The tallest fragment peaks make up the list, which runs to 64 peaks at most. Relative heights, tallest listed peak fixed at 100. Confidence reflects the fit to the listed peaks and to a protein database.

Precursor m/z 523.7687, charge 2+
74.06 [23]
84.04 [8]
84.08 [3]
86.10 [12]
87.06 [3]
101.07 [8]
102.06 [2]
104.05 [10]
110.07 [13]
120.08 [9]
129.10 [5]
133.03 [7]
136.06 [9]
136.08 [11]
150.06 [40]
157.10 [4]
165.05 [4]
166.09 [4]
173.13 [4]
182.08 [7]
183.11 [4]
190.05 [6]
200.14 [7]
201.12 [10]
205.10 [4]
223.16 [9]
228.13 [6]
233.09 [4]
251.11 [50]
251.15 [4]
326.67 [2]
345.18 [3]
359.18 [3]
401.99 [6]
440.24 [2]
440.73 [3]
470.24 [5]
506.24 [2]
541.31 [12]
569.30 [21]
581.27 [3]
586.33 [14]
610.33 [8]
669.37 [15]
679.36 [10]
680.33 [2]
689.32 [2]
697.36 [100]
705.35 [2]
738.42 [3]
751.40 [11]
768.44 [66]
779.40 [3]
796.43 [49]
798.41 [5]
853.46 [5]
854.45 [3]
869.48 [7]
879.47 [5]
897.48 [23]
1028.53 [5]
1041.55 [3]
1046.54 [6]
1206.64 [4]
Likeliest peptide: SPREVQVTM - 99%
Modified residues: none
Elemental formula: C43H75N13O15S
Theoretical neutral mass: 1045.5226 Da
Matched intensity: 71%
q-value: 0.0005
Taxon: Homo sapiens
Marked peaks:
697.36 → b6
768.44 → a7
251.11 → y2
796.43 → b7
150.06 → y1
74.06 → imm T
897.48 → b8
569.30 → b5
669.37 → a6
541.31 → a5
104.05 → imm M
201.12 → internal VT
84.04 → imm E-H2O
101.07 → imm Q
610.33 → internal PREVQ
200.14 → internal VQ-CO
869.48 → a8
228.13 → internal VQ
470.24 → b4
879.47 → b8-H2O
173.13 → internal VT-CO
233.09 → y2-H2O
183.11 → internal VT-H2O
157.10 → a2
779.40 → b7-NH3
440.73 → b8-NH3 2+
440.24 → b8-H2O 2+
680.33 → b6-NH3
102.06 → imm E

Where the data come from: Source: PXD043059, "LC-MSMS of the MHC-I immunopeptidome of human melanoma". Sample from Homo sapiens. Recorded for this sample: extract: MHC class I immunoprecipitated peptides. Protease digestion: not performed. Spectrometer: orbitrap.